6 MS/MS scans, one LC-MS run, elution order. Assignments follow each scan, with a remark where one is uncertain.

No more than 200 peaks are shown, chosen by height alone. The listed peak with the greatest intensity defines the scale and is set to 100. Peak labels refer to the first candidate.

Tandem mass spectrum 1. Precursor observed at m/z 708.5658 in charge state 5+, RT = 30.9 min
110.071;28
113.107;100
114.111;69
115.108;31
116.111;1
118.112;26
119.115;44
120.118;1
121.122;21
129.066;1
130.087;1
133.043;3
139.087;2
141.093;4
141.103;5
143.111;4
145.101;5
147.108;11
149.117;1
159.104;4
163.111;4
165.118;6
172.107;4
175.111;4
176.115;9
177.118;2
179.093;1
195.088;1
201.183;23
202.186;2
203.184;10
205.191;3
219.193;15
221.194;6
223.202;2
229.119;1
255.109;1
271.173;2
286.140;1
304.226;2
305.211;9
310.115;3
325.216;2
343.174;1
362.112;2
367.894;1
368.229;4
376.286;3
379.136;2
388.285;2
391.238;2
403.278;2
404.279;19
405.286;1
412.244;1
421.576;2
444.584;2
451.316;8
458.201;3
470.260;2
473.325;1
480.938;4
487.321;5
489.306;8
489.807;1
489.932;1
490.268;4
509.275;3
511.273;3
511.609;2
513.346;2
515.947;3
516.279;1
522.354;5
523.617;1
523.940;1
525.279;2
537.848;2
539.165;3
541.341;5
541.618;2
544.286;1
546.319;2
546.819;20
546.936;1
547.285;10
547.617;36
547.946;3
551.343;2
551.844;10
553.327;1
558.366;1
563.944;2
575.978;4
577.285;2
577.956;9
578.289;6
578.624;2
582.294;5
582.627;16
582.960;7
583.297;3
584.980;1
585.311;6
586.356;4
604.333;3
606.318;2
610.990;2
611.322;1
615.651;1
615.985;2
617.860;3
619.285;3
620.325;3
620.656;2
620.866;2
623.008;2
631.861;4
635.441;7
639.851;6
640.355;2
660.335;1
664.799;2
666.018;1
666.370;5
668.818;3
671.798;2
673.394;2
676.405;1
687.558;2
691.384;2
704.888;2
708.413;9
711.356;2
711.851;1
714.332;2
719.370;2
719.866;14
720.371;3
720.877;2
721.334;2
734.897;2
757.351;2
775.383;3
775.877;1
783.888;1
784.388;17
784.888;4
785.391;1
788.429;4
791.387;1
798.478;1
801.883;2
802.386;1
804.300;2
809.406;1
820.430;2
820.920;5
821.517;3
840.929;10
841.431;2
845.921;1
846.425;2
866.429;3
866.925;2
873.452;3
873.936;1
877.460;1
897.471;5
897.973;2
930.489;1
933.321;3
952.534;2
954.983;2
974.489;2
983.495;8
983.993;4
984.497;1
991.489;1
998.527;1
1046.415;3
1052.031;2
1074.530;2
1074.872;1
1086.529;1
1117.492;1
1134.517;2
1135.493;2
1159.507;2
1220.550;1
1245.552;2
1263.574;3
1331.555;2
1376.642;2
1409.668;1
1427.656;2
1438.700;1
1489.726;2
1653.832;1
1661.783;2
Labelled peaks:
451.316 → y1
522.354 → y2
635.441 → y3
489.306 → y6^2
546.819 → y7^2
604.333 → y8^2
639.851 → y9^2
719.866 → y10^2
784.388 → y11^2
840.929 → y12^2
897.471 → y13^2
954.983 → y14^2
983.495 → y15^2
1052.031 → y16^2
404.279 → b1
541.341 → b2
271.173 → b2^2
487.321 → b3^2
325.216 → b3^3
551.844 → b4^2
368.229 → b4^3
631.861 → b5^2
421.576 → b5^3
525.279 → b7^3
544.286 → b8^3
582.627 → b9^3
620.325 → b10^3
711.356 → y10-NH3^2
775.383 → y11-H2O^2
974.489 → y15-H2O^2
376.286 → a1
513.346 → a2
195.088 → int HG
229.119 → int DL
286.140 → int GDL
310.115 → int HGD
343.174 → int DRA
458.201 → int ADDR
110.071 → imm H
133.043 → imm C(cam)
305.211 → tag ion
113.107 → reporter ion
114.111 → reporter ion
115.108 → reporter ion
116.111 → reporter ion
118.112 → reporter ion
119.115 → reporter ion
120.118 → reporter ion
121.122 → reporter ion
405.286 → b1 isotope
489.807 → y6^2 isotope
582.960 → b9^3 isotope
583.297 → b9^3 2nd isotope
620.656 → b10^3 isotope
640.355 → y9^2 isotope
720.371 → y10^2 isotope
720.877 → y10^2 2nd isotope
775.877 → y11-H2O^2 isotope
784.888 → y11^2 isotope
785.391 → y11^2 2nd isotope
841.431 → y12^2 isotope
897.973 → y13^2 isotope
983.993 → y15^2 isotope
984.497 → y15^2 2nd isotope
Hits:
1. (+304.21)-VHK(+304.21)EC(+57.02)C(+71.04)HGDLLEC(+57.02)ADDRADLAK(+304.21) (75%)
Neutral mass: 3537.793 Da

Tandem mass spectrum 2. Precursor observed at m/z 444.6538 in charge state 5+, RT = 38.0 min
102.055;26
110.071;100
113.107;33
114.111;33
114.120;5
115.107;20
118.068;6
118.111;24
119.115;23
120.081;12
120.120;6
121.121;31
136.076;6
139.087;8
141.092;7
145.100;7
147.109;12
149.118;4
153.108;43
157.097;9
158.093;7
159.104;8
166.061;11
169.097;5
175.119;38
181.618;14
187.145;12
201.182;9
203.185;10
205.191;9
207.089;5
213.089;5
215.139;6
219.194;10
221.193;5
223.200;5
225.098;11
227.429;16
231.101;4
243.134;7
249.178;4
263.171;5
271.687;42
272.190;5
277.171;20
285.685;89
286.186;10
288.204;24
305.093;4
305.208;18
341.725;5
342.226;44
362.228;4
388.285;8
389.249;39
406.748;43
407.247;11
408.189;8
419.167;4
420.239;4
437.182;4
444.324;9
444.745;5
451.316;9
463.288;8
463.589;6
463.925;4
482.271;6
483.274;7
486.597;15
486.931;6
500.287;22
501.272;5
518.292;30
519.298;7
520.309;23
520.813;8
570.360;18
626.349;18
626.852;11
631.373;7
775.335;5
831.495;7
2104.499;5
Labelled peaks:
175.119 → y1
288.204 → y2
389.249 → y3
518.292 → y4
631.373 → y5
831.495 → y7
570.360 → b2
285.685 → b2^2
342.226 → b3^2
406.748 → b4^2
463.288 → b5^2
520.309 → b6^2
626.349 → b8^2
463.589 → b9^3
158.093 → y1-NH3
500.287 → y4-H2O
277.171 → b2-NH3^2
187.145 → int TL-CO
215.139 → int TL
225.098 → int HS
243.134 → int LE
102.055 → imm E
110.071 → imm H
305.208 → tag ion
113.107 → reporter ion
114.111 → reporter ion
114.120 → reporter ion
115.107 → reporter ion
118.111 → reporter ion
119.115 → reporter ion
120.120 → reporter ion
121.121 → reporter ion
286.186 → b2^2 isotope
407.247 → b4^2 isotope
463.925 → b9^3 isotope
519.298 → y4 isotope
520.813 → b6^2 isotope
626.852 → b8^2 isotope
Hits:
1. (+304.21)-KHLEINPDHSIIETLR (95%)
Calculated mass: 2218.2377 Da
Explained intensity: 68%
Neutral mass: 2218.233 Da
Order taken from the database: K1-H2, P7-D8, S10-I11

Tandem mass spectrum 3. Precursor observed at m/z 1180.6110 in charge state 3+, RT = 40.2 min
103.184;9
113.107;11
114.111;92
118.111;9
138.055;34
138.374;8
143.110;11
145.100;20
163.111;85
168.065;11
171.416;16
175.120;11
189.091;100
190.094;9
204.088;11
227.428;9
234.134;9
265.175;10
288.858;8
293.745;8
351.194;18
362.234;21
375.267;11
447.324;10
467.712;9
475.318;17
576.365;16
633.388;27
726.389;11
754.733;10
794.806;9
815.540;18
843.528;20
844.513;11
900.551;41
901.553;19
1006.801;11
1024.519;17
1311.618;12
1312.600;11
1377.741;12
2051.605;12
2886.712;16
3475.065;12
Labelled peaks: -
Hits: no peptide assigned
Neutral mass: 3538.811 Da

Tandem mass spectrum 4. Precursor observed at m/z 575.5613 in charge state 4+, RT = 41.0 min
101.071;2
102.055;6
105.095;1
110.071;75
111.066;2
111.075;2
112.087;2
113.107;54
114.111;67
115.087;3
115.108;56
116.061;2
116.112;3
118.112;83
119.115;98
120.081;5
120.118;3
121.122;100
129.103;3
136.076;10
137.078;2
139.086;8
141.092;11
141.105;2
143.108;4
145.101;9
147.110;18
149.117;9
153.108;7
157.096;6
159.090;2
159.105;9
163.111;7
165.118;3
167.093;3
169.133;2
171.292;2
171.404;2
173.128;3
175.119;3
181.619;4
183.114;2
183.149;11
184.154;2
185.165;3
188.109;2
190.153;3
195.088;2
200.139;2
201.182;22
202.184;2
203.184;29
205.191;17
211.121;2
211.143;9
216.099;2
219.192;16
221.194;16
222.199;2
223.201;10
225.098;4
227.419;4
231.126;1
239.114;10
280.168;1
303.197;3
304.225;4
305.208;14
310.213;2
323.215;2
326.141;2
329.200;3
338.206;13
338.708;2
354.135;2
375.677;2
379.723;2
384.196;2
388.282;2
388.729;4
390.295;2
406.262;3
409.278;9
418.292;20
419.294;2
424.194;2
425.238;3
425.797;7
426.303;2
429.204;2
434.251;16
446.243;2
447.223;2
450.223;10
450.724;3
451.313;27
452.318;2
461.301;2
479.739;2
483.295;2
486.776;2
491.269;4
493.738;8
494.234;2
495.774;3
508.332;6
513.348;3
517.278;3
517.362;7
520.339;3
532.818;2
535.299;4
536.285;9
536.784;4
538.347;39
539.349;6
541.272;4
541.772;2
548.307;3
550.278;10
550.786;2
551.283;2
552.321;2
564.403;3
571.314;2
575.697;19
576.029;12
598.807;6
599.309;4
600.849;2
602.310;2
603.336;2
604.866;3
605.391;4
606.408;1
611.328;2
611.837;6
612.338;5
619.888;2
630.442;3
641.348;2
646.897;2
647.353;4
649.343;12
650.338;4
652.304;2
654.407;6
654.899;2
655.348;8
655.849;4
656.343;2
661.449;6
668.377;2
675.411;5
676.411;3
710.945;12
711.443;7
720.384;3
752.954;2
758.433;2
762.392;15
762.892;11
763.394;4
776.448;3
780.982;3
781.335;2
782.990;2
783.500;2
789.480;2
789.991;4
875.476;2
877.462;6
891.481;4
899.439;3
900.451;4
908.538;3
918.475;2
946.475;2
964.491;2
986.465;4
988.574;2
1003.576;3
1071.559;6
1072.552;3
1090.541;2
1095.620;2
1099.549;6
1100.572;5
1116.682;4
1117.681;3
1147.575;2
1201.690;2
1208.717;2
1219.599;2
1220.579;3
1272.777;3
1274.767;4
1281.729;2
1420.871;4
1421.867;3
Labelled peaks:
451.313 → y1
538.347 → y2
675.411 → y3
338.206 → y3^2
776.448 → y4
388.729 → y4^2
891.481 → y5
446.243 → y5^2
495.774 → y6^2
552.321 → y7^2
600.849 → y8^2
434.251 → b1
535.299 → b2
649.343 → b3
899.439 → b5
986.465 → b6
1099.549 → b7
520.339 → y2-H2O
329.200 → y3-H2O^2
758.433 → y4-H2O
379.723 → y4-H2O^2
486.776 → y6-H2O^2
406.262 → a1
1071.559 → a7
571.314 → p-NH3^4
310.213 → int PLV
326.141 → int THS
354.135 → int DTH
425.238 → int PLVD
102.055 → imm E
110.071 → imm H
305.208 → tag ion
113.107 → reporter ion
114.111 → reporter ion
115.108 → reporter ion
116.112 → reporter ion
118.112 → reporter ion
119.115 → reporter ion
120.118 → reporter ion
121.122 → reporter ion
111.075 → imm H isotope
338.708 → y3^2 isotope
452.318 → y1 isotope
539.349 → y2 isotope
676.411 → y3 isotope
Hits:
1. (+304.21)-ETNLDSLPLVDTHSK(+304.21), carrying a sodium ion in place of a proton (+21.982 Da) at an undetermined site (90%)
Protein: Vimentin (VIM, A0A8C2RX05)
Taxon: Capra hircus
Neutral mass: 2298.216 Da

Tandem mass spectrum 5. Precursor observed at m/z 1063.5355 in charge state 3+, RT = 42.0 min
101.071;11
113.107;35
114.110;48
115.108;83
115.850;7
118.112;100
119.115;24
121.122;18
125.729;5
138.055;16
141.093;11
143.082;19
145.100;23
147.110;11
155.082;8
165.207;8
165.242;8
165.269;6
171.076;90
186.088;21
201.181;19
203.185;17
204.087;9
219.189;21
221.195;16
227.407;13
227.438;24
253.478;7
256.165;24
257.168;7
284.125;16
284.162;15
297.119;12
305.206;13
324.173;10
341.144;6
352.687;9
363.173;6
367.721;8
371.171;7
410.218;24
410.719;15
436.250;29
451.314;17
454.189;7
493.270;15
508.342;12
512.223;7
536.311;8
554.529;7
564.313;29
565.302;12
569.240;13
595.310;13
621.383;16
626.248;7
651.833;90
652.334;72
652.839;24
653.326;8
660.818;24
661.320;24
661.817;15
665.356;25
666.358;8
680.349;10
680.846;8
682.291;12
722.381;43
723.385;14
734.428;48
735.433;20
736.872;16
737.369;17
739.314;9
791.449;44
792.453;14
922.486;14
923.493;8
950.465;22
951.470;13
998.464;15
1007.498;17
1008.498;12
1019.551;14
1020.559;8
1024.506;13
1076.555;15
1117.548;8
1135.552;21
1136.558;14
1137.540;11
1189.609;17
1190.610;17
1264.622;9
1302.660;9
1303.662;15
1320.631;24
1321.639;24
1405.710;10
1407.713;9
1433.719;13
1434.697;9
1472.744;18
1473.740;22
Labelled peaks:
451.314 → y1
508.342 → y2
621.383 → y3
734.428 → y4
367.721 → y4^2
791.449 → y5
922.486 → y6
1019.551 → y7
1076.555 → y8
1189.609 → y9
595.310 → y9^2
1302.660 → y10
651.833 → y10^2
680.349 → y11^2
1472.744 → y12
736.872 → y12^2
436.250 → b1
493.270 → b2
564.313 → b3
665.356 → b4
722.381 → b5
950.465 → b7
1007.498 → b8
1135.552 → b9
1320.631 → b11
1433.719 → b12
1117.548 → b9-H2O
536.311 → a3
1405.710 → a12
143.082 → int P(+15.99)G-CO
155.082 → int GP
171.076 → int P(+15.99)G
186.088 → int GQ
284.125 → int P(+15.99)GP(+15.99)
341.144 → int GP(+15.99)P(+15.99)G
454.189 → int P(+15.99)GP(+15.99)P(+15.99)G
569.240 → int P(+15.99)P(+15.99)GPMG
101.071 → imm Q
113.107 → reporter ion
114.110 → reporter ion
115.108 → reporter ion
118.112 → reporter ion
119.115 → reporter ion
121.122 → reporter ion
652.334 → y10^2 isotope
652.839 → y10^2 2nd isotope
666.358 → b4 isotope
680.846 → y11^2 isotope
723.385 → b5 isotope
735.433 → y4 isotope
737.369 → y12^2 isotope
792.453 → y5 isotope
923.493 → y6 isotope
951.470 → b7 isotope
1008.498 → b8 isotope
1020.559 → y7 isotope
1136.558 → b9 isotope
1190.610 → y9 isotope
1321.639 → b11 isotope
1473.740 → y12 isotope
Hits:
1. (+304.21)-MGATGPMGQQGIP(+15.99)GIP(+15.99)GP(+15.99)P(+15.99)GPMGP(+15.99)P(+15.99)GK(+304.21) (70%)
Neutral mass: 3187.585 Da

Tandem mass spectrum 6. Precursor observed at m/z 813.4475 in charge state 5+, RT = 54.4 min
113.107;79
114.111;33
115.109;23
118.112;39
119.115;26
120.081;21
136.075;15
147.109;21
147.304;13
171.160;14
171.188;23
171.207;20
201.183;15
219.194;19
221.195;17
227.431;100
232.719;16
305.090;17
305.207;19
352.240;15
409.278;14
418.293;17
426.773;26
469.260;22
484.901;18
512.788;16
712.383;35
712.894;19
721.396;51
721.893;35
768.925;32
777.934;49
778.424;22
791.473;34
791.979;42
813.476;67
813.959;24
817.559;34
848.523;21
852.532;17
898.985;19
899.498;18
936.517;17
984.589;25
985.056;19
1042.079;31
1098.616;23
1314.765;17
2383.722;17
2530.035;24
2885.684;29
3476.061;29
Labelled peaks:
817.559 → y4
409.278 → y4^2
791.473 → y11^2
984.589 → y14^2
1042.079 → y15^2
1098.616 → y16^2
852.532 → b2
426.773 → b2^2
512.788 → b4^2
721.396 → b9^2
777.934 → b10^2
898.985 → b12^2
712.383 → b9-H2O^2
768.925 → b10-H2O^2
113.107 → reporter ion
114.111 → reporter ion
115.109 → reporter ion
118.112 → reporter ion
119.115 → reporter ion
721.893 → b9^2 isotope
791.979 → y11^2 isotope
Hits:
1. (+304.21)-K(+304.21)DGN(+0.98)ASGTTLLEALDC(+57.02)ILPPTRPTDK(+304.21)PLR (80%)
Neutral mass: 4062.201 Da

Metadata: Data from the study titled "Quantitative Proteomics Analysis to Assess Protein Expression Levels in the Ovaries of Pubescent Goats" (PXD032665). Source organism: Capra hircus. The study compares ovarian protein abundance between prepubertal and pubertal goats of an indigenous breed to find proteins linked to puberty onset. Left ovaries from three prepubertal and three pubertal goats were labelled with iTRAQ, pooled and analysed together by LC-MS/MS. Conditions of this sample: strain: Anhui white goat; material: ovary; itraq mix: prepubertal and pubertal ovaries. Digested with trypsin. Note that the instrument was Q Exactive HF.